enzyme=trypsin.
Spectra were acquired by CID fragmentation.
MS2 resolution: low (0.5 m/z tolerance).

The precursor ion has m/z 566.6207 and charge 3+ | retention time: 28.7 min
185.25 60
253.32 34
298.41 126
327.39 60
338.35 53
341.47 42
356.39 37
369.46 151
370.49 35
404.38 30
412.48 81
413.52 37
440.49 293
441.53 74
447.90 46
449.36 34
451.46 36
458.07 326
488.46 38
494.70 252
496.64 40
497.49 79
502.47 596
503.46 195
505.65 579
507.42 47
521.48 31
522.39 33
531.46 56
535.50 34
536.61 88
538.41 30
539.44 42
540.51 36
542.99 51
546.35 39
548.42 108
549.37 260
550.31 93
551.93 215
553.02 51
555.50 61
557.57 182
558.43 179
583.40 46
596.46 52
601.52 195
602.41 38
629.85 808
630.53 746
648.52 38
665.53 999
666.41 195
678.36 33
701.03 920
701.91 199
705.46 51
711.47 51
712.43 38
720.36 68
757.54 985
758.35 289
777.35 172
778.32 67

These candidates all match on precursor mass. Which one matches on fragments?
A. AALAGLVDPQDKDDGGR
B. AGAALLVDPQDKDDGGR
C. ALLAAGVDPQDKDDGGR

Answer: C (ALLAAGVDPQDKDDGGR). The matched b and y ions number 10 for A, 8 for B and 16 for C.

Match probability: 99%
Identified fragments: 404.38 (y4), 494.70 (y9++), 551.93 (y10++), 601.52 (y11++), 629.85 (y12++), 665.53 (y13++), 701.03 (y14++), 757.54 (y15++), 505.65 (y15+++), 185.25 (b2), 298.41 (b3), 369.46 (b4), 440.49 (b5), 497.49 (b6), 596.46 (b7), 711.47 (b8), 412.48 (a5), 370.49 (b4 iso1), 441.53 (b5 iso1)